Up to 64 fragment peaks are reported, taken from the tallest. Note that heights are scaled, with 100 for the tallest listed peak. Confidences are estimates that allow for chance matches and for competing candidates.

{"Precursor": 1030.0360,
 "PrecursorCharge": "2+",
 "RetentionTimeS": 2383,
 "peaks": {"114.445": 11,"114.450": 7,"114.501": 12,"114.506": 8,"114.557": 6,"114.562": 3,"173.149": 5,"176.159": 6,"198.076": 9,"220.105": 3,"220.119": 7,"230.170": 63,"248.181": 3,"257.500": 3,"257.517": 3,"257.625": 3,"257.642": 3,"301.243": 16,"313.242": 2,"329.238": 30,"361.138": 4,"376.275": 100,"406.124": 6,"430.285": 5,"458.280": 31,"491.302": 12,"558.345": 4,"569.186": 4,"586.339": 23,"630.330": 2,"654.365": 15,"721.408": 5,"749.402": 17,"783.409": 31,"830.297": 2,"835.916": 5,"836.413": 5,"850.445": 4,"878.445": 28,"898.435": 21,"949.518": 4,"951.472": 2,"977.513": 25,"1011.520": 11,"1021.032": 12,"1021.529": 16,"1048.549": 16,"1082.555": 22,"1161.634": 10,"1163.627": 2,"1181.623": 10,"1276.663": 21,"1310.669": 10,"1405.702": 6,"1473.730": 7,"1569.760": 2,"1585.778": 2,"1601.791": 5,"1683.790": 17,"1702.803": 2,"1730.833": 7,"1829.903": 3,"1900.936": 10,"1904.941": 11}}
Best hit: (tmt)-VEQYEVAIDEYDK(tmt) (99%)
Elemental formula: C87[13C]8H145N17[15N]2O31
Theoretical neutral mass: 2058.0563 Da
Explained intensity: 80%
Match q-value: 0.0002
Fragment ions:
376.275 y(1)+
491.302 y(2)+
654.365 y(3)+
783.409 y(4)+
898.435 y(5)+
1011.520 y(6)+
1082.555 y(7)+
1181.623 y(8)+
1310.669 y(9)+
1473.730 y(10)+
1601.791 y(11)+
1730.833 y(12)+
329.238 b(1)+
458.280 b(2)+
586.339 b(3)+
749.402 b(4)+
878.445 b(5)+
977.513 b(6)+
1048.549 b(7)+
1161.634 b(8)+
1276.663 b(9)+
1405.702 b(10)+
1683.790 b(12)+
301.243 a(1)+
430.285 a(2)+
558.345 a(3)+
721.408 a(4)+
850.445 a(5)+
949.518 a(6)+
1021.032 precursor-H2O++
1021.529 precursor-NH3++
230.170 tag ion

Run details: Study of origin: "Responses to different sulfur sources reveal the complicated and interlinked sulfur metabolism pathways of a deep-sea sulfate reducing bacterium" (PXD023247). The sample comes from Oceanidesulfovibrio marinus. Recorded for this sample: run type: fraction series; strain: CS1; material: cells. Proteolytic enzyme: trypsin. Data were collected with HCD fragmentation on Q Exactive Plus.